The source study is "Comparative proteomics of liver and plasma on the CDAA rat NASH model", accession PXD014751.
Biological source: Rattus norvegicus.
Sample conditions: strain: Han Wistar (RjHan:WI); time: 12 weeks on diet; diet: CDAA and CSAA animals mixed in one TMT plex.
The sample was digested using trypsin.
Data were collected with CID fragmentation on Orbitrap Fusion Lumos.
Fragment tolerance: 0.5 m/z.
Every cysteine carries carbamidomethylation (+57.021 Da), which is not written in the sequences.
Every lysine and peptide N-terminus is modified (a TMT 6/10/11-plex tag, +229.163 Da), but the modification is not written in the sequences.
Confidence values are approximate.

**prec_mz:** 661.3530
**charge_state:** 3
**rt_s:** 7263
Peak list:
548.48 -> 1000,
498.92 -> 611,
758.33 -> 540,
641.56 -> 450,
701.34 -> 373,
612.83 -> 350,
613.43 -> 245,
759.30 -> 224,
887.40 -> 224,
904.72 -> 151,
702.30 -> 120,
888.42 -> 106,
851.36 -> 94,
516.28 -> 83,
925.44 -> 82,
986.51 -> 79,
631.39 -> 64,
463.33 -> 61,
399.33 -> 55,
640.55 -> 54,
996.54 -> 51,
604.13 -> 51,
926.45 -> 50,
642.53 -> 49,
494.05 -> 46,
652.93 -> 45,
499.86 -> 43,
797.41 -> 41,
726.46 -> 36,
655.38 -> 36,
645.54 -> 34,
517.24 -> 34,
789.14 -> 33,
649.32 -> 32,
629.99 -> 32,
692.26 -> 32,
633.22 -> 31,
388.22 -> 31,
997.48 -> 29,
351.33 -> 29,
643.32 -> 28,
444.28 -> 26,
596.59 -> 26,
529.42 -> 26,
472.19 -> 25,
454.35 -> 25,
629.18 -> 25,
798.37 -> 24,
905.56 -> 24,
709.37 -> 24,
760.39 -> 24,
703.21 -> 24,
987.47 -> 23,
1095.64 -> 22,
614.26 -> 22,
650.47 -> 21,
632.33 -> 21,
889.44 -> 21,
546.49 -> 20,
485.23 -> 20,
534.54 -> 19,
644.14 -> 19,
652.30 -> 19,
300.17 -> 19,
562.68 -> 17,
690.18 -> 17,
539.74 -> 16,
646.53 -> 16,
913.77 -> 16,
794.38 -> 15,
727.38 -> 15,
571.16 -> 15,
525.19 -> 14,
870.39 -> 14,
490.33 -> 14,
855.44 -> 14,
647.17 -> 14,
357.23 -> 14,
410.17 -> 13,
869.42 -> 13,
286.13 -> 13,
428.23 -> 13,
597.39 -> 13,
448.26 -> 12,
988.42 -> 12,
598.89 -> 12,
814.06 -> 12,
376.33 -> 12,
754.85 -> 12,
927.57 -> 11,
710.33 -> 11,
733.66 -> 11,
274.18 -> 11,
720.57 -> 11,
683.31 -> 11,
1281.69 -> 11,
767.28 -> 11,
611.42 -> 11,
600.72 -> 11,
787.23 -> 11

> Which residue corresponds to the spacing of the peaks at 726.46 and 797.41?
Subtraction gives 70.95, which matches the residue mass of alanine (A) (71.04).

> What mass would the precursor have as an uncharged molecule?
Taking the proton mass 1.00728 off the m/z and then multiplying by 3 gives 1981.037 Da.

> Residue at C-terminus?
Arginine, R.

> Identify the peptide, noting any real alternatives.
QGTPLAQAVEGPSENVR, 0.99

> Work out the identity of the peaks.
{"388.22": "y3", "444.28": "y8^2", "498.92": "b8^2", "516.28": "b3", "529.42": "y10^2", "548.48": "b9^2", "612.83": "b10^2", "641.56": "b11^2", "701.34": "y6", "702.30": "y6 M+1", "709.37": "b5-NH3", "710.33": "b5-NH3 M+1", "726.46": "b5", "727.38": "b5 M+1", "758.33": "y7", "759.30": "y7 M+1", "797.41": "b6", "798.37": "b6 M+1", "887.40": "y8", "888.42": "y8 M+1", "904.72": "b16^2", "925.44": "b7", "926.45": "b7 M+1", "986.51": "y9", "987.47": "y9 M+1", "996.54": "b8", "997.48": "b8 M+1", "1095.64": "b9"}